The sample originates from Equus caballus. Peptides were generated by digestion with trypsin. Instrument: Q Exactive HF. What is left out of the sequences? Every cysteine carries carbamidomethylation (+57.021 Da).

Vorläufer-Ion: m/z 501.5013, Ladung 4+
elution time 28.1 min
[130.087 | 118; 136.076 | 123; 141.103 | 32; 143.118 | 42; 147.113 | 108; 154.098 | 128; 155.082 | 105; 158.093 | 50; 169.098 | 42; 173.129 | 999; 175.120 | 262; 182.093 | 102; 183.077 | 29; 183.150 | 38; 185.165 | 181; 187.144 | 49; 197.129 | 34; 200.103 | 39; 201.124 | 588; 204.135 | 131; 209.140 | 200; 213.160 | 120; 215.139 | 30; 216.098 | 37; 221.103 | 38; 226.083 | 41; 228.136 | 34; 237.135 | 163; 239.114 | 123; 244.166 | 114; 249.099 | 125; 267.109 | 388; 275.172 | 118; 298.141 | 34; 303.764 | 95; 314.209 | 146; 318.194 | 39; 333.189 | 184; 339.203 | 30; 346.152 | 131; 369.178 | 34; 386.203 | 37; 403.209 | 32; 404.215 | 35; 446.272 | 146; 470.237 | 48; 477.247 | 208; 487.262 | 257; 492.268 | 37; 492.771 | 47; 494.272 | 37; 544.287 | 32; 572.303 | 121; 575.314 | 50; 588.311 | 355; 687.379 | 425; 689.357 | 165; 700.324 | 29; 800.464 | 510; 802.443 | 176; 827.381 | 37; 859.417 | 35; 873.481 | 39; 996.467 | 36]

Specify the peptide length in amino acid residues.
The peptide is 19 residues long.

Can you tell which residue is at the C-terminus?
Lysine, symbol K.

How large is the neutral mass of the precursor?
2001.976 Da, calculated as (m/z − 1.00728) × 4.

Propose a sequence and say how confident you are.
1. HEPLQPPAHHSAEPAEAGK 99%

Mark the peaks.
{"130.087": "y1-NH3", "147.113": "y1", "204.135": "y2", "239.114": "a2", "249.099": "b2-H2O", "267.109": "b2", "275.172": "y3", "298.141": "int. AEP", "339.203": "int. PLQ", "346.152": "b3-H2O", "369.178": "int. AEPA", "386.203": "y4-H2O", "403.209": "int. PPAH", "404.215": "y4", "477.247": "b4", "572.303": "y6", "859.417": "y9", "996.467": "y10"}
Probably mixed in: TVIVTPSQR, 2+, precursor 500.79. Ions: y1 175.120, b2 201.124, b3 314.209, y4 487.262, y5 588.311, y6 687.379, y7 800.464